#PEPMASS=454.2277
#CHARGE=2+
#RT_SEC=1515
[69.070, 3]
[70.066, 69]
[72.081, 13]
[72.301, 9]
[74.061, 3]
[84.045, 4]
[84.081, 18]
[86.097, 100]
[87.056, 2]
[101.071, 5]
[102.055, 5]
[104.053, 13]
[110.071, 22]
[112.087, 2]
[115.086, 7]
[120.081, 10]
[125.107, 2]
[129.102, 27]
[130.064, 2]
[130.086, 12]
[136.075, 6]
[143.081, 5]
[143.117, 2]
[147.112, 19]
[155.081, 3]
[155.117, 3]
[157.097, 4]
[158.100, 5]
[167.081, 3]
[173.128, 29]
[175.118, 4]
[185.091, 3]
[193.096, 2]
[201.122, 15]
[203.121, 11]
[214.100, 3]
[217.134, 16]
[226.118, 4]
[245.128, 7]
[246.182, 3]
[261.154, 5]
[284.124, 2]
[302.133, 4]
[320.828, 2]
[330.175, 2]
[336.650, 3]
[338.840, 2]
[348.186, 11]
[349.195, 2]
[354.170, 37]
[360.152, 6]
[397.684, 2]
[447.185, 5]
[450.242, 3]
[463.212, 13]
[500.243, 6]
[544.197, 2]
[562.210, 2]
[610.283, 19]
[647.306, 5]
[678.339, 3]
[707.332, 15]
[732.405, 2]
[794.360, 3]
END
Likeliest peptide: ISPFDSNK [99%]
Monoisotopic mass: 906.4447 Da
Precursor mass error: -4.2 ppm
Share of listed intensity explained: 72%
Bonds covered: 7 of 7
Measured neutral mass: 906.441 Da
Annotated peaks: y1 = 147.11, y2 = 261.15, y3 = 348.19, y4 = 463.21, y5 = 610.28, y6 = 707.33, y6^2 = 354.17, y7 = 794.36, y7^2 = 397.68, b2 = 201.12, b6 = 647.31, y1-H2O = 129.10, y1-NH3 = 130.09, y3-H2O = 330.18, a2 = 173.13, SP-CO internal = 157.10, SP-H2O internal = 167.08, SP internal = 185.09, PF-CO internal = 217.13, PF internal = 245.13, PFD internal = 360.15, SPFD internal = 447.19, immonium P = 70.07, immonium K-NH3 = 84.08, immonium L/I = 86.10, immonium N = 87.06, immonium F = 120.08

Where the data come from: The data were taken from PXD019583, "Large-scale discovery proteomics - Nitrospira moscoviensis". Organism(s): Nitrospira moscoviensis. Sample conditions: run type: fraction series; strain: M-1; genome: NZ_CP011801.1; material: cells; medium: NOB mineral salts medium with nitrite; setting: membrane bioreactor, steady state; extract: soluble protein fraction, high pH reversed-phase fractionated; fraction: high pH fraction 3. Proteins were cut into peptides with trypsin. Spectra from Q Exactive.